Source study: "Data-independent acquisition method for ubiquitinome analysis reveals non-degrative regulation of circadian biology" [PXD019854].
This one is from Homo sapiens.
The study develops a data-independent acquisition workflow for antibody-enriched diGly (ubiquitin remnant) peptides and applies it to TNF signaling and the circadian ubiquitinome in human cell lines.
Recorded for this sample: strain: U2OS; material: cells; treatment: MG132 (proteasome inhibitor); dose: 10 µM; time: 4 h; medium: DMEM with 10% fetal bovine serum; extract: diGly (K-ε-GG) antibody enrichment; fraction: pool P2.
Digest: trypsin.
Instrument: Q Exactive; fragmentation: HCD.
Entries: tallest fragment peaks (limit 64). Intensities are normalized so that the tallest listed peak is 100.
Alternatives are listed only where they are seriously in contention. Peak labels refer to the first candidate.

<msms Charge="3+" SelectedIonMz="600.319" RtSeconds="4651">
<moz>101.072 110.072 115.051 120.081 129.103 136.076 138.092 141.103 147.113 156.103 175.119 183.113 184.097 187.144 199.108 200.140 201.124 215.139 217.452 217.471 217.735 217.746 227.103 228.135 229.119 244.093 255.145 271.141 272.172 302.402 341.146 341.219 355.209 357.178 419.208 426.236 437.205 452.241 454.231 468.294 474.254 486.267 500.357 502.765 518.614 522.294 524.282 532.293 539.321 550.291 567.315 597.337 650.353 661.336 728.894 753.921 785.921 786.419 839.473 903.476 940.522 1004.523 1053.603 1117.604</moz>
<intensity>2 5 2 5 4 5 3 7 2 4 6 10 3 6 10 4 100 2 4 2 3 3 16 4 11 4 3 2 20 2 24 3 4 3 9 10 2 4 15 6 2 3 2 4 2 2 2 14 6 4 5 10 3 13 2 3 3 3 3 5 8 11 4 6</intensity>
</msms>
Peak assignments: 175.119: y_1, 272.172: y_2, 419.208: y_3, 532.293: y_4, 661.336: y_5, 903.476: y_6, 452.241: y_6^2+, 1004.523: y_7, 502.765: y_7^2+, 1117.604: y_8, 785.921: y_12^2+, 524.282: y_12^3+, 229.119: b_2, 255.145: y_2-NH3, 355.209: y_3-CH4SO, 468.294: y_4-CH4SO, 597.337: y_5-CH4SO, 839.473: y_6-CH4SO, 940.522: y_7-CH4SO, 1053.603: y_8-CH4SO, 753.921: y_12-CH4SO^2+, 437.205: b_4-H2O, 201.124: a_2, 187.144: int LT-CO, 199.108: int PE-CO, 200.140: int NL-CO, 215.139: int LT, 227.103: int PE, 228.135: int NL, 244.093: int EN, 341.146: int PEN, 341.219: int NLL, 357.178: int ENL, 454.231: int LPEN, 567.315: int PENLL, 786.419: y_12^2+ iso1
Putative peptide: DLPENLLTK[+114.0429]ELM[+15.9949]PR
Certainty: high
Molecular formula: C77H131N21O26S | Intensity explained: 77% | Bonds covered: 9 of 13 | Organism: Homo sapiens | Residues whose order the peaks leave open: D1-L2, P3-L6